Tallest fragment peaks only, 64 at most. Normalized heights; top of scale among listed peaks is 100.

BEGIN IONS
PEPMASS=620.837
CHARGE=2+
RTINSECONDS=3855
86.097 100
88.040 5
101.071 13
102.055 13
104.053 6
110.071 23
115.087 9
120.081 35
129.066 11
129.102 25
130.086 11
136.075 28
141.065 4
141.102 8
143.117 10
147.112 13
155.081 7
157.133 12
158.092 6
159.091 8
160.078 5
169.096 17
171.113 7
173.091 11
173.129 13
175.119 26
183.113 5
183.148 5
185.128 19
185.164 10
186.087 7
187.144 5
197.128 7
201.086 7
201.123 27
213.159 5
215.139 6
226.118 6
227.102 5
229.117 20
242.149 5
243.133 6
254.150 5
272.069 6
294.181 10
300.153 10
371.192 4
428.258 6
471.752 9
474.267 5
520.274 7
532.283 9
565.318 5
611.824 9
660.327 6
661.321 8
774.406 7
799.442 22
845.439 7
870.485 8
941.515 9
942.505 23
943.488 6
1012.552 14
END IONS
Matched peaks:
86.10 imm(L/I)
102.06 imm(E)
158.09 y1-NH3
159.09 imm(W)
175.12 y1
201.12 a2
229.12 b2
300.15 b3
371.19 b4
611.82 precursor-H2O++
799.44 y6
870.49 y7
941.52 y8
1012.55 y9
Suggested sequence: VEAAAPEWLVR
P(correct): 99%
PTMs: none | Chemical formula: C57H89N15O16 | Theoretical neutral mass: 1239.6612 Da | Share of listed intensity explained: 36% | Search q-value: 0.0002 | Source protein: Thioester reductase (TE) domain-containing protein (PANT1444_LOCUS15022, A0A7S0EYU7) | Position in protein: 77-87 | Species: Phaeocystis antarctica | Order not shown by the fragments: V1-E2, P6-V10

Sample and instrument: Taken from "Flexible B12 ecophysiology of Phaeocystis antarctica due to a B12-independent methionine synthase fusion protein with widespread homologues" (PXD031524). The material is from Phaeocystis antarctica. Digestion was done with trypsin. MS instrument: Q Exactive.